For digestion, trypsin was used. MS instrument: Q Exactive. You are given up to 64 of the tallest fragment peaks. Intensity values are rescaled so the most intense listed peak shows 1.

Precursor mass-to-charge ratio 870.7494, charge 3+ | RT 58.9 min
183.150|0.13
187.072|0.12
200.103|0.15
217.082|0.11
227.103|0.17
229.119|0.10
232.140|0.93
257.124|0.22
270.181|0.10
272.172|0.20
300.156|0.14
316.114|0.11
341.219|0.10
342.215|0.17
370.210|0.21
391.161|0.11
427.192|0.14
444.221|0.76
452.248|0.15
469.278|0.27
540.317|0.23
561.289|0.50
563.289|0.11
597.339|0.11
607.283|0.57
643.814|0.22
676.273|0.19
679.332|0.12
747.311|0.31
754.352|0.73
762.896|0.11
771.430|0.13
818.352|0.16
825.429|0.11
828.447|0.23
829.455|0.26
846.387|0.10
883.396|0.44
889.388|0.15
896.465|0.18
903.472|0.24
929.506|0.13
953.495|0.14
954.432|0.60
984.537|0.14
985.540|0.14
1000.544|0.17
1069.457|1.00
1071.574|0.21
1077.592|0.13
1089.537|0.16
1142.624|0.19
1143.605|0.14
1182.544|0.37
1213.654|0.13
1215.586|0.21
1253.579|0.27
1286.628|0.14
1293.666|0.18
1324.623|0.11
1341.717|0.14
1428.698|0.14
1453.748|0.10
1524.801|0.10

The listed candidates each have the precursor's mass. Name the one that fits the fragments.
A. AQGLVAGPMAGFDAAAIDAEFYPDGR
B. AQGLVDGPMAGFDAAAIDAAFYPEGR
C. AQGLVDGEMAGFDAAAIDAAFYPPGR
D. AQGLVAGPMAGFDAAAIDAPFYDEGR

(A)

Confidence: 0.99
Peak labels:
internal DA 187.072
b2 200.103
internal ID 229.119
y2 232.140
b3 257.124
internal GLV 270.181
internal AID 300.156
internal DAE 316.114
internal GLVA 341.219
a4 342.215
b4 370.210
internal AGFD 391.161
y4-NH3 427.192
y4 444.221
b5-NH3 452.248
b5 469.278
b6 540.317
b7 597.339
y5 607.283
y6 754.352
b9 825.429
y7 883.396
b10 896.465
b11 953.495
y8 954.432
y9 1069.457
y10 1182.544
b13 1215.586
y11 1253.579
b14 1286.628
y12 1324.623
b16 1428.698